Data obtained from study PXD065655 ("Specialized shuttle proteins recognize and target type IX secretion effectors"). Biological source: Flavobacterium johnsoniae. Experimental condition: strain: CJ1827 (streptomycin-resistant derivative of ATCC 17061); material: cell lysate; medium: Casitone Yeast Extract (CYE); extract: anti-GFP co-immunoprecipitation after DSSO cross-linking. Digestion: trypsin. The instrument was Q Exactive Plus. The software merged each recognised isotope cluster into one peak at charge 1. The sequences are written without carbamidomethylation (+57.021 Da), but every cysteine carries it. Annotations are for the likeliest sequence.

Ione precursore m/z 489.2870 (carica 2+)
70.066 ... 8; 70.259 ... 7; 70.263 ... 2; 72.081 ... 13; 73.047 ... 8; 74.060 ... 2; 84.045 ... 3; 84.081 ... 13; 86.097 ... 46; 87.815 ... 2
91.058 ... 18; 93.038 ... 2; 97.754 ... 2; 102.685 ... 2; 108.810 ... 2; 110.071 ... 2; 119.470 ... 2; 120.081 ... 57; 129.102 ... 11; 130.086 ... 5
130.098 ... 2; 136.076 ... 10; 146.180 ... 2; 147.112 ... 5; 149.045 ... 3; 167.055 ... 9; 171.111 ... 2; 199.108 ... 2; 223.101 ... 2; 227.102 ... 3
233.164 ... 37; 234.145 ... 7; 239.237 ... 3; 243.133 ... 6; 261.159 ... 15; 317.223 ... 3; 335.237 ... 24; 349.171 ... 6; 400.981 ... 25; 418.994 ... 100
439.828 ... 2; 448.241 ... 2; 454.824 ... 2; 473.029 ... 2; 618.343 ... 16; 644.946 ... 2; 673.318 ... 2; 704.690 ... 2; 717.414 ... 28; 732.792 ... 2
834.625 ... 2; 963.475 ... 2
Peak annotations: y1 +K (147.112), y2 +S (234.145), y3 +D (349.171), y4 +V (448.241), y6 +GI (618.343), y7 +V (717.414), b2 +FL (261.159), y1-H2O (129.102), y1-NH3 (130.086), a2 (233.164), internal-GI (171.111), immonium V (72.081), immonium K-NH3 (84.081), immonium L/I (86.097), immonium F (120.081)
Possible peptides: {"FLVGIVDSK": "99%"}
Elemental formula: C46H76N10O13
Error: +0.1 ppm
Protein: Uncharacterized protein (Fjoh_1487, A5FJV7)
Species: Flavobacterium johnsoniae
Observed mass: 976.559 Da
Residues whose order the peaks leave open: F1-L2, G4-I5